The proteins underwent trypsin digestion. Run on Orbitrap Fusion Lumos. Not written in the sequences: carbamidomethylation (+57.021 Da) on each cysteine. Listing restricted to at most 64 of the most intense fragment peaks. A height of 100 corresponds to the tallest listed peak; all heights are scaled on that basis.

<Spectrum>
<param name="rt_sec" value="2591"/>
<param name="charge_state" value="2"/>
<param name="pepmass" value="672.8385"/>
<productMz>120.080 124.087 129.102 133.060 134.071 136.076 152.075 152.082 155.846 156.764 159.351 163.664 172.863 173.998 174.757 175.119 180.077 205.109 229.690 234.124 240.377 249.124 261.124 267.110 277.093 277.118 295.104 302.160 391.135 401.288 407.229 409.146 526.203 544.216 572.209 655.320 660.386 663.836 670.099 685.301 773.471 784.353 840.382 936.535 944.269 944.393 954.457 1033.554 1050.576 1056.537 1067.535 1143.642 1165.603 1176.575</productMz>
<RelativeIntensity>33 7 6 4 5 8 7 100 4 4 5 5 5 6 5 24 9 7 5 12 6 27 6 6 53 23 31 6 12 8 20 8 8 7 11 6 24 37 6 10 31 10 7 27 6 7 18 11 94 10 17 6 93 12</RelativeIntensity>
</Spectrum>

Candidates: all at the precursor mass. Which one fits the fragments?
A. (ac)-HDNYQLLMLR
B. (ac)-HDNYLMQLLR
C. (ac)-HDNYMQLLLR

(ac)-HDNYLMQLLR, labeled B.

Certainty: 85%
Ion assignments:
- 136.076: Y immonium
- 152.082: a1
- 175.119: y1
- 180.077: b1
- 267.110: a2
- 277.093: b2-18
- 295.104: b2
- 391.135: b3-18
- 401.288: y3
- 409.146: b3
- 544.216: a4
- 572.209: b4
- 660.386: y5
- 663.836: precursor-18^2
- 685.301: b5
- 773.471: y6
- 936.535: y7
- 944.393: b7
- 1033.554: y8-17
- 1050.576: y8
- 1165.603: y9